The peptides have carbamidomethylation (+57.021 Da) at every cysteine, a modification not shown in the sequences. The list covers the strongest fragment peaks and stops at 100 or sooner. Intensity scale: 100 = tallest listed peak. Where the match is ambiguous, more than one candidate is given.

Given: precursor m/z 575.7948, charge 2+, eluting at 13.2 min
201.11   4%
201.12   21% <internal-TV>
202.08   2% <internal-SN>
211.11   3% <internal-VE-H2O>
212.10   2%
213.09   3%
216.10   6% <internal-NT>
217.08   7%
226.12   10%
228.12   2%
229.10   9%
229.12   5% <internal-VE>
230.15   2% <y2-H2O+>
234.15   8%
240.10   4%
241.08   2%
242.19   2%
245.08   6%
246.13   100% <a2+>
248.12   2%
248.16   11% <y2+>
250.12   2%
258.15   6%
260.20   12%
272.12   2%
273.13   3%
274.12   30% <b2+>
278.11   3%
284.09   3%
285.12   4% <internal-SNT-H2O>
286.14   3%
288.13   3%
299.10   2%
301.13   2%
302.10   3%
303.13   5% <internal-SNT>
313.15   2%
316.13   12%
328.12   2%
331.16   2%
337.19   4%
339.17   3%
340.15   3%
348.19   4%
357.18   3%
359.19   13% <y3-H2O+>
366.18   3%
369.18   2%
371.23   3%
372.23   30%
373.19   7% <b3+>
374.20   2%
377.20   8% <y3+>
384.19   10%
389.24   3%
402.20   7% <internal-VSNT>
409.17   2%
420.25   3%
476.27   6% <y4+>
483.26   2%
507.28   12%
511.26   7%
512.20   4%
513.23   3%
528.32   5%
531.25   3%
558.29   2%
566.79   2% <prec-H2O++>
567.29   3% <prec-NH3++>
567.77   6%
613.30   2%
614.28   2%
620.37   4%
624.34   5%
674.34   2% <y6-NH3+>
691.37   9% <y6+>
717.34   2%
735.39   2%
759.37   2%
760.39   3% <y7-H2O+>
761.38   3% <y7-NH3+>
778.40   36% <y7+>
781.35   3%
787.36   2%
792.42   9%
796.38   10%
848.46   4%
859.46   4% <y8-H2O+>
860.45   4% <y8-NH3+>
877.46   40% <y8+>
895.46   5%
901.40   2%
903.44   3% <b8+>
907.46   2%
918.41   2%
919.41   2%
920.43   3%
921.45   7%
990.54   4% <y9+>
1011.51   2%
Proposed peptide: CLVSNTVETK (prob. 0.99)
Molecular formula: C47H83N13O18S | Calculated monoisotopic mass: 1149.5700 Da | Precursor mass error: +4.4 ppm | Matched intensity: 52% | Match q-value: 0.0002 | Protein match: Hemicentin-1-like (LOC113512044, A0A6J1WK37) | Location: 567-576 | Species: Galleria mellonella | Observed mass: 1149.575 Da | Residues the ladder does not order: N5-T6, T9-K10

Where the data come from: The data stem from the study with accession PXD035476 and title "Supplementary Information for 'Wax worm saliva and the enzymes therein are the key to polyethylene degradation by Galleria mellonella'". The sample was sourced from Galleria mellonella. The study asks whether wax worm (Galleria mellonella larva) saliva and its enzymes oxidize and depolymerize polyethylene. Saliva proteins were profiled by shotgun proteomics, and fractions from size exclusion and ion exchange chromatography were analysed to narrow down candidate oxidases. Sample conditions: material: saliva; time: larva; medium: beeswax. The digesting enzyme was trypsin. Acquisition instrument: Q Exactive HF.